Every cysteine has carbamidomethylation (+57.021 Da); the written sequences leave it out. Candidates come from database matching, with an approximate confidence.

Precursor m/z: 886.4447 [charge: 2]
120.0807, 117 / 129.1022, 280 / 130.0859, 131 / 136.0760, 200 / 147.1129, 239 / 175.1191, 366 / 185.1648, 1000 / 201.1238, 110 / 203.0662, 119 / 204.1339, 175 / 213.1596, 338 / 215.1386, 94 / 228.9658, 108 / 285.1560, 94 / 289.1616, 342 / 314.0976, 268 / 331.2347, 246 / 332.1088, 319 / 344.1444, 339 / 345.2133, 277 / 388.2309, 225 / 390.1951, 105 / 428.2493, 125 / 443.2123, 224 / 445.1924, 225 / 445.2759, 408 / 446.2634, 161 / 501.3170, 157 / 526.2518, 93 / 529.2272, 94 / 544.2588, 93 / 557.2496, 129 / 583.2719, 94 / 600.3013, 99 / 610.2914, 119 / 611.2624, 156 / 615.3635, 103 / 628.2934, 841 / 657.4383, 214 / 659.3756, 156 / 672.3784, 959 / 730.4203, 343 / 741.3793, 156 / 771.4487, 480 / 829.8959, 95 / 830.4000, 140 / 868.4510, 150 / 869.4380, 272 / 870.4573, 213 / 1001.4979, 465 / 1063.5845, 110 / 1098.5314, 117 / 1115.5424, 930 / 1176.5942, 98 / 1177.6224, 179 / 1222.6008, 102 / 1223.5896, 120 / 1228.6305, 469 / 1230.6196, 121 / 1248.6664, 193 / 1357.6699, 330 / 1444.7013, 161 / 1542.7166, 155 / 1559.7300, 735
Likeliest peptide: IVN(deam)SELNDDVGNLVNR
Reliability: high, 99%
Elemental formula: C73H122N22O29
Mass error: +0.0 ppm
Intensity explained: 56%
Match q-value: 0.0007
Neutral mass: 1770.875 Da
Ions assigned:
| m/z | ion |
|---|---|
| 175.1191 | y1 |
| 289.1616 | y2 |
| 388.2309 | y3 |
| 501.3170 | y4 |
| 615.3635 | y5 |
| 672.3784 | y6 |
| 771.4487 | y7 |
| 1001.4979 | y9 |
| 1115.5424 | y10 |
| 1228.6305 | y11 |
| 1357.6699 | y12 |
| 1444.7013 | y13 |
| 1559.7300 | y14 |
| 829.8959 | y15++ |
| 213.1596 | b2 |
| 544.2588 | b5 |
| 869.4380 | y8-NH3 |
| 1542.7166 | y14-NH3 |
| 526.2518 | b5-H2O |
| 185.1648 | a2 |
| 203.0662 | int. N(deam)S |
| 285.1560 | int. GNL |
| 314.0976 | int. N(deam)SE-H2O |
| 332.1088 | int. N(deam)SE |
| 445.1924 | int. N(deam)SEL |
| 830.4000 | y15++ M+1 |

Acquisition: Recorded for this sample: organism: Metallosphaera javensis; material: whole cells; treatment: none (host monoculture). The sample was digested using trypsin. Recorded with HCD fragmentation (instrument: Orbitrap Exploris 480).